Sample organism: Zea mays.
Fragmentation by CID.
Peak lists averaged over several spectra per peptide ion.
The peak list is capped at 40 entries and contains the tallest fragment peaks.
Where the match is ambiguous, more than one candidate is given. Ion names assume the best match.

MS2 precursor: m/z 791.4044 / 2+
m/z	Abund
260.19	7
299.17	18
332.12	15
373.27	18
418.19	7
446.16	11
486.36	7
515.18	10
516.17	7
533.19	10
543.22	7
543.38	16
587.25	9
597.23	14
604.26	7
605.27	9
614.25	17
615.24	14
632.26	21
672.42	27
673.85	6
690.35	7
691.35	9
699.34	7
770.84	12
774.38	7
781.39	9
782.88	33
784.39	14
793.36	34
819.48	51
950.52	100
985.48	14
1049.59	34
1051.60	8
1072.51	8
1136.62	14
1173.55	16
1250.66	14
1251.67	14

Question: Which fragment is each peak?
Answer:
| m/z | ion |
|---|---|
| 260.19 | y2 +LK |
| 373.27 | y3 +L |
| 486.36 | y4 +I |
| 543.38 | y5 +G |
| 672.42 | y6 +E |
| 819.48 | y7 +F |
| 950.52 | y8 +M |
| 1049.59 | y9 +V |
| 1136.62 | y10 +S |
| 1250.66 | y11 +N |
| 332.12 | b3 +MAE |
| 446.16 | b4 +N |
| 533.19 | b5 +S |
| 632.26 | b6 +V |
| 515.18 | b5-18 |
| 516.17 | b5-17 |
| 614.25 | b6-18 |
| 615.24 | b6-17 |
| 604.26 | a6 |
| 782.88 | prec-17^2 |
| 1251.67 | y11 iso1 |

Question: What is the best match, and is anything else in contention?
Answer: MAENSVMFEGILLK
Estimated confidence: confident, 99%

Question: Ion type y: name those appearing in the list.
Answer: y2, y3, y4, y5, y6, y7, y8, y9, y10 and y11.

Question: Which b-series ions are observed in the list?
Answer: b3, b4, b5 and b6.